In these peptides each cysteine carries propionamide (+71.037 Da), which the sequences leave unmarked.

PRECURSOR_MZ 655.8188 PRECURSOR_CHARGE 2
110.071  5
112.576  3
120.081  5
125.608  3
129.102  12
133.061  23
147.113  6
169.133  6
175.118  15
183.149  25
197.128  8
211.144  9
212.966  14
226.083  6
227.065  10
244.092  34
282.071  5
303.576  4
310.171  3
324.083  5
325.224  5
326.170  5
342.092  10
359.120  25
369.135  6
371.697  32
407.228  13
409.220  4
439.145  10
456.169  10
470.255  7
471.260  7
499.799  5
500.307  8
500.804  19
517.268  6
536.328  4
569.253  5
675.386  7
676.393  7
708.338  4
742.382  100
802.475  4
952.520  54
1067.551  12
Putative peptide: DQDPIPQNIDR
Confidence: secure, 99%
Could also be: none close
Molecular formula: C54H87N17O21; Monoisotopic mass: 1309.6262 Da; Precursor mass error: -2.4 ppm; Share of listed intensity explained: 65%; Bonds covered: 6 of 10; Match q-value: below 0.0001; Protein: Microtubule actin crosslinking factor 1 (MACF1, A0AAA9T0L5); Residues: 7008-7018
Matched peaks: y1 (175.118), int PI-CO (183.149), int PI (211.144), b2-H2O (226.083), b2-NH3 (227.065), b2 (244.092), int DPI (326.170), b3-NH3 (342.092), b3 (359.120), y6++ (371.697), b4-NH3 (439.145), b4 (456.169), y4 (517.268), b5 (569.253), y6 (742.382), y8 (952.520), y9 (1067.551)

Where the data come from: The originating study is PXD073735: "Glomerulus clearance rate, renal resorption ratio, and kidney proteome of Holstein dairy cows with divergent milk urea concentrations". The sample originates from Bos taurus. Recorded for this sample: strain: German Holstein; material: kidney cortex and medulla; medium: total mixed ration, 15% crude protein. Enzyme used for proteolysis: trypsin. MS/MS acquired on Q Exactive HF.